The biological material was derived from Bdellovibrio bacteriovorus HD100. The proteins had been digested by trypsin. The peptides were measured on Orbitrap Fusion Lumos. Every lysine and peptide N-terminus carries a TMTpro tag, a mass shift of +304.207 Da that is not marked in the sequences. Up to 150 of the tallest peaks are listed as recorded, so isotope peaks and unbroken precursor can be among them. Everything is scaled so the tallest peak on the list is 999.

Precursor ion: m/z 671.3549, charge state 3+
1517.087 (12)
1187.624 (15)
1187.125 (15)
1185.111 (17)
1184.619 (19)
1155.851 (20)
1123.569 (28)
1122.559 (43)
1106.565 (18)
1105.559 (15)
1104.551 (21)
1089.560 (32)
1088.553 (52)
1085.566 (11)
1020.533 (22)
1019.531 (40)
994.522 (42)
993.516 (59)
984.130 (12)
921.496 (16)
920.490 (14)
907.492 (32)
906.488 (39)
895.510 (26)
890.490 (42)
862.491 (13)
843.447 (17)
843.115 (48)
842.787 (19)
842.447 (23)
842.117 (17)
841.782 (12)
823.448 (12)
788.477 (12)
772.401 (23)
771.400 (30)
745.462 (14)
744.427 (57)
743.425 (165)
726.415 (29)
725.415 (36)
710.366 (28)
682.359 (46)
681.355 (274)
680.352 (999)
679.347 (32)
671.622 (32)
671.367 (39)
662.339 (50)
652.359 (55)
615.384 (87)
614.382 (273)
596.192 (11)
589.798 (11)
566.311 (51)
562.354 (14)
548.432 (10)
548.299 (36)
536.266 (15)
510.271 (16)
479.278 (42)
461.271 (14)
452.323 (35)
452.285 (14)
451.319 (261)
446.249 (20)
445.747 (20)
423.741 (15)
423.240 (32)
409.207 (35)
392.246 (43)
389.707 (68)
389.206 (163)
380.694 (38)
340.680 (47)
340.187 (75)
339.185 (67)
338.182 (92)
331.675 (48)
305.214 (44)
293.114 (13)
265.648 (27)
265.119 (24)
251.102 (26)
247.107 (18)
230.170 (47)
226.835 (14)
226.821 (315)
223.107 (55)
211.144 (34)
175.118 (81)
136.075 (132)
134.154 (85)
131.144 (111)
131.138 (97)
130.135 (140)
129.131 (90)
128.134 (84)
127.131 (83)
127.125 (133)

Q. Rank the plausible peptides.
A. {"SSSNPLESYEYK": "firm, 99%"}

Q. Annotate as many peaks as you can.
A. 127.125 tag reporter, 127.131 tag reporter, 128.134 tag reporter, 129.131 tag reporter, 130.135 tag reporter, 131.138 tag reporter, 131.144 tag reporter, 134.154 tag reporter, 136.075 Y immonium, 211.144 internal-PL, 223.107 internal-SY-CO, 251.102 internal-SY, 265.119 internal-YE-CO, 293.114 internal-YE, 305.214 cleaved tag, 340.187 internal-PLE, 392.246 b1, 451.319 y1, 452.323 y1+i, 461.271 b2-H2O, 479.278 b2, 548.299 b3-H2O, 566.311 b3, 614.382 y2, 615.384 y2+i, 652.359 a4, 662.339 b4-H2O, 680.352 b4, 681.355 b4+i, 682.359 b4+2i, 725.415 y3-H2O, 726.415 y3-H2O+i, 743.425 y3, 744.427 y3+i, 862.491 a6, 890.490 b6, 906.488 y4, 907.492 y4+i, 993.516 y5, 994.522 y5+i, 1019.531 b7, 1020.533 b7+i, 1088.553 b8-H2O, 1089.560 b8-H2O+i, 1104.551 y6-H2O, 1105.559 y6-H2O+i, 1106.565 b8, 1122.559 y6, 1123.569 y6+i

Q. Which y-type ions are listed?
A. y1, y2, y3, y4, y5 and y6.